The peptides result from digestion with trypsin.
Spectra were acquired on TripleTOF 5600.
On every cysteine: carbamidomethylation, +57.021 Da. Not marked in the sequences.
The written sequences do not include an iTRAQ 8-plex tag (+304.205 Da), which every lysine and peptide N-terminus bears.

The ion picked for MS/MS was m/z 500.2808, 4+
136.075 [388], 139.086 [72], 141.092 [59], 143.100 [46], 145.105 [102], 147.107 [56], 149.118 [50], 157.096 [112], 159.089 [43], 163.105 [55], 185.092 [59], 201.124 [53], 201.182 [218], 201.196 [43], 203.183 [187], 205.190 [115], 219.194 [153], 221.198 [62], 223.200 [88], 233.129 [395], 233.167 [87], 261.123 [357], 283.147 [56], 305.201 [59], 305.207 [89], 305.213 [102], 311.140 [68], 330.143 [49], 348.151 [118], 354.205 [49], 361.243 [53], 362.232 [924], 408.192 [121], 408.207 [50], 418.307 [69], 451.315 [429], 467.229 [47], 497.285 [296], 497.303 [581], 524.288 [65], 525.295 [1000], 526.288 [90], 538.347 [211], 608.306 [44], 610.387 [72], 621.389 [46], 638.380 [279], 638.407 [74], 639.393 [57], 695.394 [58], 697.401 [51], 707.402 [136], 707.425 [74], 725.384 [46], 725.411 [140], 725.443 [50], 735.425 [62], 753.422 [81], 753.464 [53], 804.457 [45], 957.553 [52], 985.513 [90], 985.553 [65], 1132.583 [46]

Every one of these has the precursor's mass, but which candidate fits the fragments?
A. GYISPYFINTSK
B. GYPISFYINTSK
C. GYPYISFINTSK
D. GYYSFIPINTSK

The peptide is GYISPYFINTSK (A). The b and y ions that match come to 9 for A, 7 for B, 7 for C and 6 for D.

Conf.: secure
Interpreted peaks:
451.315 y1
538.347 y2
639.393 y3
362.232 b1
525.295 b2
638.380 b3
725.411 b4
985.513 b6
1132.583 b7
621.389 y3-H2O
735.425 y4-H2O
707.402 b4-H2O
804.457 b5-H2O
497.303 a2
610.387 a3
157.096 int(SP-CO)
185.092 int(SP)
201.124 int(IS)
233.129 int(PY-CO)
261.123 int(PY)
311.140 int(YF)
330.143 int(SPY-H2O)
348.151 int(SPY)
408.192 int(PYF)
136.075 Y immonium
305.213 tag ion